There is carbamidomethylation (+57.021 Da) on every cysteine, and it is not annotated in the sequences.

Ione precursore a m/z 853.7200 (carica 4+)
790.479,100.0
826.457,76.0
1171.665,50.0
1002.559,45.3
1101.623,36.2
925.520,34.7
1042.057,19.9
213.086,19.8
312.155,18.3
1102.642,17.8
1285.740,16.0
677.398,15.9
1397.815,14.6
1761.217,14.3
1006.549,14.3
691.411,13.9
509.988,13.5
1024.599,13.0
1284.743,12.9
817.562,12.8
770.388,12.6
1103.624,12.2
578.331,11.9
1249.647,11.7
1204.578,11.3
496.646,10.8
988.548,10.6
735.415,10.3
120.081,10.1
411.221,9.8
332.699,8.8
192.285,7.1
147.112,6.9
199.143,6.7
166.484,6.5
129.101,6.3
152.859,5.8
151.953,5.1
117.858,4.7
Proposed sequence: LPPNVVAVPDVVQAAEDADILIFVVPHQFIGK isolated at M+1
Confidence: 45%
Other possibilities: LPPNVVAVPDVVQ[Deamidated]AAEDADILIFVVPHQFIGK (confidence 45%)
Organism: Homo sapiens; Precursor neutral mass: 3410.851 Da (M+1 peak)
Assignments (top candidate):
120.081: immonium F
129.101: y1-18
147.112: y1
199.143: int(VV)
213.086: int(PD)
312.155: int(VPD)
411.221: int(VPDV)
578.331: int(PPNVVA)
691.411: b7
790.479: b8
826.457: y7
925.520: y8
1002.559: b10
1006.549: y18(2+)
1024.599: y9
1042.057: y19(2+)
1101.623: b11
1171.665: y10
1284.743: y11
1285.740: y11+i
1397.815: y12

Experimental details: Organism: Homo sapiens. Protein digestion was performed with trypsin. Fragmentation: HCD.